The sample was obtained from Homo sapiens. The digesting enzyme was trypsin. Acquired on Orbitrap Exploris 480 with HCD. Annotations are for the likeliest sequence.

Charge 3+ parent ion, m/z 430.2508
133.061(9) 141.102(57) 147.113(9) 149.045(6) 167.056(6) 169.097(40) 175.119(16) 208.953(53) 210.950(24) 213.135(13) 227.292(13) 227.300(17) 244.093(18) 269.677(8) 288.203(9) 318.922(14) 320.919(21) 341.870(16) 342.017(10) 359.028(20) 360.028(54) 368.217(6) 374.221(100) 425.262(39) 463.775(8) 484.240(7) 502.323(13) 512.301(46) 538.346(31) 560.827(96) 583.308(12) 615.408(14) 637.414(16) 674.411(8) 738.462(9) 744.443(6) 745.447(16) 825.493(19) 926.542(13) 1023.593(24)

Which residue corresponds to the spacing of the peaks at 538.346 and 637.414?
A gap of 99.068 fits valine (V), residue mass 99.068.

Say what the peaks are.
| m/z | ion |
|---|---|
| 175.12 | y1 +R |
| 288.20 | y2 +I |
| 425.26 | y3 +H |
| 213.14 | y3²⁺ |
| 538.35 | y4 +I |
| 269.68 | y4²⁺ |
| 637.41 | y5 +V |
| 738.46 | y6 +T |
| 825.49 | y7 +S |
| 926.54 | y8 +T |
| 463.78 | y8²⁺ |
| 1023.59 | y9 +P |
| 512.30 | y9²⁺ |
| 341.87 | y9³⁺ |
| 560.83 | y10²⁺ +P |
| 374.22 | y10³⁺ |
| 169.10 | b2 +PA |
| 141.10 | a2 |
| 484.24 | int PPTST |
| 583.31 | int PPTSTV |

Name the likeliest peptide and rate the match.
PAPPTSTVIHIR 99%